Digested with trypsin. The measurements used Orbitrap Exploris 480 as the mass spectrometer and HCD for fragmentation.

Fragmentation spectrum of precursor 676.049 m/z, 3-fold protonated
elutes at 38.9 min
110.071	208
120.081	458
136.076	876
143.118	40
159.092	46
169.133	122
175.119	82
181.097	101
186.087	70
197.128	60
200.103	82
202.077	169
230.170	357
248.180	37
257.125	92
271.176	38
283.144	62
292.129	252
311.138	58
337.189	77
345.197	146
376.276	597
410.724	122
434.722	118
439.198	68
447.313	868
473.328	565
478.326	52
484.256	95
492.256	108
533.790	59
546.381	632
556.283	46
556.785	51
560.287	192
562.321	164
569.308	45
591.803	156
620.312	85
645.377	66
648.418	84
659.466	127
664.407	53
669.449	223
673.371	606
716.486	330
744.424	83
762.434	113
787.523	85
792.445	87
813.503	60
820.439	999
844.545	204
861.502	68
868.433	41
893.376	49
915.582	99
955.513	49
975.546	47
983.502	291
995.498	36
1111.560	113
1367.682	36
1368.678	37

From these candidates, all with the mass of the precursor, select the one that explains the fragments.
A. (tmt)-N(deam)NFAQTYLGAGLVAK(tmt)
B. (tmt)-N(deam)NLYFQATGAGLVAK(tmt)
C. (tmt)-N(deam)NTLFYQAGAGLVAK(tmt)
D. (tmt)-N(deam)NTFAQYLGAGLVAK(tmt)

C, which is (tmt)-N(deam)NTLFYQAGAGLVAK(tmt).

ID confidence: 98%
Fragment assignments: y1 (376.276), y2 (447.313), y3 (546.381), y4 (659.466), y5 (716.486), y6 (787.523), y7 (844.545), y8 (915.582), b1 (345.197), b3 (560.287), b4 (673.371), b5 (820.439), b6 (983.502), b7 (1111.560), b11 (1367.682), a4 (645.377), a5 (792.445), a6 (955.513), int GAG (186.087), int QA (200.103), int QAG (257.125), int FY-CO (283.144), int YQ (292.129), int FY (311.138), int FYQ (439.198), imm. F (120.081), imm. Y (136.076), intact tag (230.170), b11 isotope (1368.678)